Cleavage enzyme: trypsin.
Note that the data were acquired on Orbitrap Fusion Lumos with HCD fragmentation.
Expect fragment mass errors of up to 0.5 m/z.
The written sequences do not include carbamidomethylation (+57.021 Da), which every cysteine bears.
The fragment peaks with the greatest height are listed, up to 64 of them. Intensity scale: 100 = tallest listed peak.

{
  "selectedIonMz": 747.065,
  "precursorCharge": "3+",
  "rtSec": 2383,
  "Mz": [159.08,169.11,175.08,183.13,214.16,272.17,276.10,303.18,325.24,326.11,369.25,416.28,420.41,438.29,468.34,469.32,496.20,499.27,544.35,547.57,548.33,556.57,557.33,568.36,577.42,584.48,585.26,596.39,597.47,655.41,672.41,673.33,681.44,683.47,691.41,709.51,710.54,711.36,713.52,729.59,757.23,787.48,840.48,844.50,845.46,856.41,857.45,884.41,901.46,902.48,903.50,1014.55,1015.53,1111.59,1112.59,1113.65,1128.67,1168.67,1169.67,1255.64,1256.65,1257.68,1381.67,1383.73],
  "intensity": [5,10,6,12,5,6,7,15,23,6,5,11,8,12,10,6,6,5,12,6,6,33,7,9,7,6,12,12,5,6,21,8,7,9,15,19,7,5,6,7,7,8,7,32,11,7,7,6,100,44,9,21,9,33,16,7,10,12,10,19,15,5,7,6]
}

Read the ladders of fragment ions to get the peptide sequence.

At charge 3+, a precursor m/z of 747.065 gives a neutral mass of 2238.173 Da.

Take water plus a proton (19.018) as the start and read the y series from the C-terminus:
y1 175.08: +156.06 = R
y(n) 303.18: +128.10 = possibly K/Q, or A + G
y(n) 416.28: +113.10 = L/I
y(n) 544.35: +128.07 = K/Q
y(n) 672.41: +128.06 = K/Q
y(n) 787.48: +115.07 = D
y(n) 844.50: +57.02 = G
y(n) 901.46: +56.96 = G
y(n) 1014.55: +113.09 = L/I
y(n) 1111.59: +97.04 = P
y(n) 1168.67: +57.08 = G
y(n) 1255.64: +86.97 = S
y(n) 1383.73: +128.09 = K/Q
Final y -> MH+: 855.45 = a stretch that the mass alone does not identify

b series, N-terminal residue first, counted from a proton (1.007):
b2 159.08: +158.07 = possibly A + S, or G + T
b3 272.17: +113.09 = L/I
b4 369.25: +97.08 = P
b5 468.34: +99.09 = V
b6 596.39: +128.05 = K/Q
b7 709.51: +113.12 = L/I
b8 856.41: +146.90 = F
b(n) 1128.67: +272.26 = a stretch that the mass alone does not identify

Combined: {158.07}LPV(K/Q)LF(K/Q)SGPLGGD(K/Q)(K/Q)L{128.10}R. These steps give only the mass of each gap. L = Leu or Ile.

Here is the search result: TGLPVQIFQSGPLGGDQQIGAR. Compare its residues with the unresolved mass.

TG accounts for the 158.07 gap (calc. 158.069).
GA accounts for the 128.10 gap (calc. 128.059).
Total: 2238.176 Da calculated, 2238.173 Da from the precursor.

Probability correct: 0.99
Assignments:
ion	m/z
y1	175.08
y3	303.18
y4	416.28
y5	544.35
y6	672.41
y7	787.48
y8	844.50
y9	901.46
y10	1014.55
y11	1111.59
y11++	556.57
y12	1168.67
y12++	585.26
y13	1255.64
y14	1383.73
b2	159.08
b3	272.17
b4	369.25
b5	468.34
b6	596.39
b7	709.51
b8	856.41
b11	1128.67
y6-NH3	655.41
y9-NH3	884.41
y14-H2O++	683.47
b7-H2O	691.41
a6	568.36
a7	681.44
b6 M+1	597.47
y6 M+1	673.33
b7 M+1	710.54
y8 M+1	845.46
y9 M+1	902.48
y10 M+1	1015.53
y11 M+1	1112.59
y12 M+1	1169.67
y13 M+1	1256.65